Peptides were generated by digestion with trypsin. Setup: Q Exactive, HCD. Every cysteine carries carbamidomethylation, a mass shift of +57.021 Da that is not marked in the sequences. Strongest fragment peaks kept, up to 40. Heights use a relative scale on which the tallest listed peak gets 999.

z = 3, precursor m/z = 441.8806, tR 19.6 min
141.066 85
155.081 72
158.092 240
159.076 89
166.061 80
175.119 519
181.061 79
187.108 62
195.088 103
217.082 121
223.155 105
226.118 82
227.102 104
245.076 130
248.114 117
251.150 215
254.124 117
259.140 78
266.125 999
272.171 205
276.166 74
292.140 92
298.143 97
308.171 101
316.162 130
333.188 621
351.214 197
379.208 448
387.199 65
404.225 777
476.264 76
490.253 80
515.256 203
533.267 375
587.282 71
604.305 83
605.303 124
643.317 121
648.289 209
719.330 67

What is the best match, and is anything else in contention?
AGHLPEADEAGTR
ID confidence: 99%

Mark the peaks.
141.066  int. GT-H2O
158.092  y1-NH3
159.076  int. GT
175.119  y1
195.088  int. GH
217.082  int. DE-CO
223.155  int. HL-CO
227.102  int. PE
245.076  int. DE
248.114  b3-H2O
251.150  int. HL
259.140  y2-NH3
266.125  b3
276.166  y2
308.171  int. GHL
316.162  y3-NH3
333.188  y3
351.214  a4
379.208  b4
387.199  y4-NH3
404.225  y4
476.264  b5
515.256  y5-H2O
533.267  y5
605.303  b6
648.289  y6
719.330  y7

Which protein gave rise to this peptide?
Beta-lactamase hydrolase-like protein (MMYC01_203764, A0A175W8N5), residues 352 to 364.

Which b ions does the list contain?
b3, b4, b5 and b6.

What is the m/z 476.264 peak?
m/z 476.264 is b5: the first 5 residues (AGHLP), charge 1+.

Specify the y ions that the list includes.
y1, y2, y3, y4, y5, y6 and y7.